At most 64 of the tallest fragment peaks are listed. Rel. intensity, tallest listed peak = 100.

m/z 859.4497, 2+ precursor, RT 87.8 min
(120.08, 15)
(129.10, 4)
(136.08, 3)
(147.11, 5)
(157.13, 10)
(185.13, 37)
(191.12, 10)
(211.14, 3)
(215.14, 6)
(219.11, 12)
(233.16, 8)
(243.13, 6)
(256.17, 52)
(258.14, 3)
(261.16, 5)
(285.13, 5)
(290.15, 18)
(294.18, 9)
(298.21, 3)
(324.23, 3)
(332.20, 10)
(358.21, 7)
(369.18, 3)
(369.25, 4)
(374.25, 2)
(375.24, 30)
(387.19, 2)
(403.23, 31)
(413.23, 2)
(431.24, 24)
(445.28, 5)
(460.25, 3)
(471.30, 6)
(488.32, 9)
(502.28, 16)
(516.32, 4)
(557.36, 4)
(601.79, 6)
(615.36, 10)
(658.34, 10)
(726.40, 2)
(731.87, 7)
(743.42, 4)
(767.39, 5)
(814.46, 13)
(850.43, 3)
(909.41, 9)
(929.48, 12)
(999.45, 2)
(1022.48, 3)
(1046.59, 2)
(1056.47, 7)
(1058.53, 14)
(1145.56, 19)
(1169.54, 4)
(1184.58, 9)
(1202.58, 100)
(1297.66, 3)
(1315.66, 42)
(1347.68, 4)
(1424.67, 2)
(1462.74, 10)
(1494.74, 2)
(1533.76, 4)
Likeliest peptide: LAAFLGSEDAQLAHFK
Confidence: firm
Not ruled out: none
PTMs: none | Chemical formula: C79H120N20O23 | Precursor mass error: +0.8 ppm | Share of listed intensity explained: 86% | Bond coverage: 14 of 15 | Precursor neutral mass: 1716.885 Da
Assigned peaks:
* 147.11 = y1
* 294.18 = y2
* 431.24 = y3
* 502.28 = y4
* 615.36 = y5
* 743.42 = y6
* 814.46 = y7
* 929.48 = y8
* 1058.53 = y9
* 1145.56 = y10
* 1202.58 = y11
* 601.79 = y11++
* 1315.66 = y12
* 658.34 = y12++
* 1462.74 = y13
* 731.87 = y13++
* 1533.76 = y14
* 767.39 = y14++
* 185.13 = b2
* 256.17 = b3
* 403.23 = b4
* 516.32 = b5
* 129.10 = y1-H2O
* 413.23 = y3-H2O
* 726.40 = y6-NH3
* 1184.58 = y11-H2O
* 1297.66 = y12-H2O
* 157.13 = a2
* 375.24 = a4
* 488.32 = a5
* 191.12 = int(AF-CO)
* 219.11 = int(AF)
* 233.16 = int(FL-CO)
* 258.14 = int(LGS)
* 261.16 = int(FL)
* 285.13 = int(HF)
* 290.15 = int(AAF)
* 332.20 = int(AFL)
* 387.19 = int(LGSE)
* 120.08 = immonium F

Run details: Digestion enzyme: trypsin.